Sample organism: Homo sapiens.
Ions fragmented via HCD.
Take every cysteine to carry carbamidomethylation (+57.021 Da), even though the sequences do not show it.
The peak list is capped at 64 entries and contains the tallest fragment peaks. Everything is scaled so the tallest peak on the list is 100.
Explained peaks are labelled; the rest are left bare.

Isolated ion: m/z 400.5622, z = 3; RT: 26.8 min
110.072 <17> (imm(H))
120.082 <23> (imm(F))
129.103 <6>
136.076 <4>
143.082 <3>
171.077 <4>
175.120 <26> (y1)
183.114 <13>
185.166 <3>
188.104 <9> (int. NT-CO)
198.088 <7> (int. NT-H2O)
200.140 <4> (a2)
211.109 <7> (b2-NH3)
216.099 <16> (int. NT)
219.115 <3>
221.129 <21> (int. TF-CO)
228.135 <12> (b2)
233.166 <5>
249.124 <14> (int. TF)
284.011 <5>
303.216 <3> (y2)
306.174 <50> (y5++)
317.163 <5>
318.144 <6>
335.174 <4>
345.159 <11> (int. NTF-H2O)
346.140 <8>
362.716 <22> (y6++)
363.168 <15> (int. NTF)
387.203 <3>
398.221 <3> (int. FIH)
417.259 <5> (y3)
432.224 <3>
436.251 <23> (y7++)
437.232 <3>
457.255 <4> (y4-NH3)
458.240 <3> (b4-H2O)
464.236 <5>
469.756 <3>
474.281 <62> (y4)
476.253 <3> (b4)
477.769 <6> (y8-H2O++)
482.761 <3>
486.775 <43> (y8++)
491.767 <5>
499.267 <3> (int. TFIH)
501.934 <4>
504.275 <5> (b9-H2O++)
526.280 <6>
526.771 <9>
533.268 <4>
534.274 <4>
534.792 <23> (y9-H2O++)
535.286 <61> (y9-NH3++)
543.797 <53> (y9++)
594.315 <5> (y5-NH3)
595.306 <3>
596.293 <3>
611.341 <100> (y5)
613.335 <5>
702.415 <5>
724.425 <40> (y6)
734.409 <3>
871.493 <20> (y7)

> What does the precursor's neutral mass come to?
1198.665 Da, found by subtracting 1.00728 from the m/z and multiplying the difference by 3.

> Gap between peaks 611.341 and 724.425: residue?
The observed gap, 113.084, agrees with the residue mass of leucine or isoleucine (L/I), 113.084.

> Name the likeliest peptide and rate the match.
INTFIHGNKR - very high, 99%